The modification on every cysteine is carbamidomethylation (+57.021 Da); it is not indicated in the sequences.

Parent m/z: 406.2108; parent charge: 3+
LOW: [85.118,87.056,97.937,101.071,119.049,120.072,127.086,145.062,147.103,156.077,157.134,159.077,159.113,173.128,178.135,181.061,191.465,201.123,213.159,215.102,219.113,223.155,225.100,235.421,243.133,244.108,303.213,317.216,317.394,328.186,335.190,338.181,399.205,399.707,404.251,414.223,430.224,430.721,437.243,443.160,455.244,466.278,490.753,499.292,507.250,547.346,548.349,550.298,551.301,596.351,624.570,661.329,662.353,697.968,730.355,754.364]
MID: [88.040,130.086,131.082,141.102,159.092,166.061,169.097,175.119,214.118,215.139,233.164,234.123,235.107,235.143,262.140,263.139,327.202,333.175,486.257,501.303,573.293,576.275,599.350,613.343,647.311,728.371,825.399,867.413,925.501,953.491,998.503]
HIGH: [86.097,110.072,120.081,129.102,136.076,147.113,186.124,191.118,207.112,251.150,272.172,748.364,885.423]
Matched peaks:
86.097: immonium L/I
110.072: immonium H
120.081: immonium F
129.102: y1-H2O
130.086: y1-NH3
147.113: y1
159.113: y3++
191.118: a2
219.113: b2
317.216: y3
338.181: int LHS
404.251: y4
490.753: y9-H2O++
501.303: y5
573.293: y10++
661.329: y6
730.355: y7-H2O
748.364: y7
867.413: y8-H2O
885.423: y8
998.503: y9
Candidate sequences:
1) AFLHSCPSGLK - 99%
Mass error: +2.9 ppm | Matched intensity: 39% | Backbone bonds with an ion: 9 of 10 | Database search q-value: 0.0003

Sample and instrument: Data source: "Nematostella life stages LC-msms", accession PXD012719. The sample originates from Nematostella vectensis. For digestion, trypsin was used. Run on Q Exactive. Fragment peaks have been charge-reduced to 1+ wherever their charge could be determined.